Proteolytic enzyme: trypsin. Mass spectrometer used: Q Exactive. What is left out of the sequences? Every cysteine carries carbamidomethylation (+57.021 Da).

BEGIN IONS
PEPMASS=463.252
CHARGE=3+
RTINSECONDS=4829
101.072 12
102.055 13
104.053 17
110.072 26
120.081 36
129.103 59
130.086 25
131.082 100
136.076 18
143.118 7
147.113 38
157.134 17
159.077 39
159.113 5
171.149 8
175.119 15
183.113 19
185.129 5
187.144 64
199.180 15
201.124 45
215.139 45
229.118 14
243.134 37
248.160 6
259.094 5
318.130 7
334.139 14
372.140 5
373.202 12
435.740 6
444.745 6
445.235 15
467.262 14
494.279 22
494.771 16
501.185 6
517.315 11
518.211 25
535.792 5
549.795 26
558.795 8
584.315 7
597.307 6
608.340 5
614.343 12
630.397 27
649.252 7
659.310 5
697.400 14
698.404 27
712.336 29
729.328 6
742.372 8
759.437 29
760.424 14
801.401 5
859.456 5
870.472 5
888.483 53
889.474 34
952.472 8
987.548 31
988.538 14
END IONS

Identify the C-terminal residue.
Lysine [K].

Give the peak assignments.
y1 +K	147.113
y4 +RVD	517.315
y5 +I	630.397
y6 +E	759.437
y7 +E	888.483
y7++	444.745
y8 +V	987.548
y8++	494.279
y9++ +E	558.795
b2 +SA	159.077
y1-H2O	129.103
y1-NH3	130.086
y7-H2O	870.472
y7-H2O++	435.740
y9-H2O++	549.795
a2	131.082
imm. E	102.055

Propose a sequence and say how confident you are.
SALEVEEIRVDK 99%

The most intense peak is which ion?
m/z 131.082 is a2: the first 2 residues (SA), charge 1+, minus CO.

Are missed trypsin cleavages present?
Yes, 1; the enzyme did not cut after R9.

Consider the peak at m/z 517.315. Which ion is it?
m/z 517.315 is due to y4, that is, the last 4 residues (RVDK), charge 1+.

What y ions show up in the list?
y1, y4, y5, y6, y7, y8 and y9.